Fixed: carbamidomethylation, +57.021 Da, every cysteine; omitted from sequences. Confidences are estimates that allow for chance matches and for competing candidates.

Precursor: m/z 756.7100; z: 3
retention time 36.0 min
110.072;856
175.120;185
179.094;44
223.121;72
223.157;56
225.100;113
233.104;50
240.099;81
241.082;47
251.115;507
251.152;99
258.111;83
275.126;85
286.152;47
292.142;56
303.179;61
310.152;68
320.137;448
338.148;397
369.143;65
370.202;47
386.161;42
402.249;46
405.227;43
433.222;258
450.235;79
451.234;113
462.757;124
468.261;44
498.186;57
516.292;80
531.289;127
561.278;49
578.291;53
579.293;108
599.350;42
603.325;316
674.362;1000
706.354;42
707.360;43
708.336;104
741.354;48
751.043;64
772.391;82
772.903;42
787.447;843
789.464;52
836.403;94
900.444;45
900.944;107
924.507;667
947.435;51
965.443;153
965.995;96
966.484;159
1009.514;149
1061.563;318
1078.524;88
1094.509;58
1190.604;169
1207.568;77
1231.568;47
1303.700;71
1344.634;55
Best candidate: [+42.0106]-AHSLQEQEIEHHLASNVQR
Conf.: high
Also possible: none close
Mods: acetylation on the N-terminus
Formula: C95H150N32O33
Calculated mass: 2267.1043 Da
Precursor error: +1.7 ppm
Explained intensity: 89%
Protein: Coiled-coil domain-containing protein 50 (CCDC50, Q8IVM0)
Observed mass: 2267.108 Da
Fragment assignments:
| m/z | ion |
|---|---|
| 175.12 | y1 +R |
| 303.18 | y2 +Q |
| 402.25 | y3 +V |
| 516.29 | y4 +N |
| 603.33 | y5 +S |
| 674.36 | y6 +A |
| 787.45 | y7 +L |
| 924.51 | y8 +H |
| 462.76 | y8²⁺ |
| 1061.56 | y9 +H |
| 531.29 | y9²⁺ |
| 1190.60 | y10 +E |
| 1303.70 | y11 +I |
| 966.00 | y16²⁺ |
| 1009.51 | y17²⁺ +S |
| 251.12 | b2 +[+42.0106]-AH |
| 338.15 | b3 +S |
| 451.23 | b4 +L |
| 579.29 | b5 +Q |
| 708.34 | b6 +E |
| 836.40 | b7 +Q |
| 965.44 | b8 +E |
| 1078.52 | b9 +I |
| 1207.57 | b10 +E |
| 1344.63 | b11 +H |
| 286.15 | y2-NH3 |
| 772.39 | y13-NH3²⁺ |
| 900.44 | y15-H2O²⁺ |
| 900.94 | y15-NH3²⁺ |
| 233.10 | b2-H2O |
| 320.14 | b3-H2O |
| 433.22 | b4-H2O |
| 561.28 | b5-H2O |
| 947.44 | b8-H2O |
| 223.12 | a2 |
| 310.15 | a3 |
| 751.04 | precursor-NH3³⁺ |
| 223.16 | internal HL-CO |
| 225.10 | internal HS |
| 240.10 | internal QE-H2O |
| 251.15 | internal HL |
| 258.11 | internal QE |
| 275.13 | internal HH |
| 110.07 | imm. H |

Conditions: The biological source of the sample is Homo sapiens. Acquired with HCD fragmentation.